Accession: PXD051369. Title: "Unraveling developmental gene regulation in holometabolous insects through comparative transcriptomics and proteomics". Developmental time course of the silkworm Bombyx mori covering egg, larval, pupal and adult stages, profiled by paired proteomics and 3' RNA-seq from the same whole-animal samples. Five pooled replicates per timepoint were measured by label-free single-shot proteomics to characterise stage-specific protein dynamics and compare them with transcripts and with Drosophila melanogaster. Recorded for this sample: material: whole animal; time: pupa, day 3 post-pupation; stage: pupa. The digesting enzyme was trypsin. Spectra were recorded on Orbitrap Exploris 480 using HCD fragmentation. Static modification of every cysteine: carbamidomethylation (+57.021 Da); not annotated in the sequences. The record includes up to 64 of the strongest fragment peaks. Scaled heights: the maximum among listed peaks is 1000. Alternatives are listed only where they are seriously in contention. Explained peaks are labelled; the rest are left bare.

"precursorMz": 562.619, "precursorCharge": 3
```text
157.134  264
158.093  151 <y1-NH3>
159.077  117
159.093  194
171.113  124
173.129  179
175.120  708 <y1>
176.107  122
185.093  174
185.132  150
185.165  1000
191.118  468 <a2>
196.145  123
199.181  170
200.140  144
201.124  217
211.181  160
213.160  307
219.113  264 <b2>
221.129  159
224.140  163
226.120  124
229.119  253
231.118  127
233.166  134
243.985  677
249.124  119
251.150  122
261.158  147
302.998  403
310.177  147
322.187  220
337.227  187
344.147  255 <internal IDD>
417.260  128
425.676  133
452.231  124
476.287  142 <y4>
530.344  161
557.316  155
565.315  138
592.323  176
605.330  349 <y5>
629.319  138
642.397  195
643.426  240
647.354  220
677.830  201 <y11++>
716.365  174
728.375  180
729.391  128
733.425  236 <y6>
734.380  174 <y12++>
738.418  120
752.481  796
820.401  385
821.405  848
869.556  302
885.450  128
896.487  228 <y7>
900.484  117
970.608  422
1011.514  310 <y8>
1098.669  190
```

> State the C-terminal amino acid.
That is arginine (R).

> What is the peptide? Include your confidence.
FAIDDLDYKESLTR
Est. probability: 99%
Other contenders: n/a

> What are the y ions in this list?
y1, y4, y5, y6, y7, y8, y11 and y12.